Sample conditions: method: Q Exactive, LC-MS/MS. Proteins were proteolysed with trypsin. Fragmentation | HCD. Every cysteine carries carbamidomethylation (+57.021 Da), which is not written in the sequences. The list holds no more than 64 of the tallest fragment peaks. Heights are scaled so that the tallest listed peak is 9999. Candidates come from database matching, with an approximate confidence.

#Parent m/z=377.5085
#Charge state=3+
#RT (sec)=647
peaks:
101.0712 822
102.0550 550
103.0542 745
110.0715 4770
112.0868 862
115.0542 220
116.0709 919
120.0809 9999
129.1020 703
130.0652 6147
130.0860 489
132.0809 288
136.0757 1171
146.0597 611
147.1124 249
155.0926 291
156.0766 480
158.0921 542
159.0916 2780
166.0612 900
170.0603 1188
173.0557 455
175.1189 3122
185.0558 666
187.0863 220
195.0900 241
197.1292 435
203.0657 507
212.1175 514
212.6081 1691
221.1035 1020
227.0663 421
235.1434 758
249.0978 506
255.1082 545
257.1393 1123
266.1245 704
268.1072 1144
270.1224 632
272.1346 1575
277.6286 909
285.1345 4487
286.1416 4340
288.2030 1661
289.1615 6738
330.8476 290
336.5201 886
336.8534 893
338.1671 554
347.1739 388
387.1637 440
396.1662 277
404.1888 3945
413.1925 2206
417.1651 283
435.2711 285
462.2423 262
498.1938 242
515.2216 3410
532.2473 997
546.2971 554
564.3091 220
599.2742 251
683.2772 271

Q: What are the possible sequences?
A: FHQWQDNR (confidence 0.99)

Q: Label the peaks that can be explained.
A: {"y_1": 175.1189, "y_2": 289.1615, "y_3": 404.1888, "y_4": 532.2473, "b_2": 285.1345, "b_3": 413.1925, "b_4": 599.2742, "y_1-NH3": 158.0921, "y_2-NH3": 272.1346, "y_3-NH3": 387.1637, "y_4-NH3": 515.2216, "b_3-NH3": 396.1662, "a_2": 257.1393, "internal-HQ": 266.1245, "imm(Q)": 101.0712, "imm(H)": 110.0715, "imm(R-NH3)": 112.0868, "imm(F)": 120.0809, "imm(W)": 159.0916}

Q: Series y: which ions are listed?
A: y1, y2, y3 and y4.

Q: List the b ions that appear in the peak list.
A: b2, b3 and b4.

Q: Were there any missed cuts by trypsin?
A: No site was missed.

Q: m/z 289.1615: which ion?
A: m/z 289.1615 is due to y_2, that is, the last 2 residues (NR), charge 1+.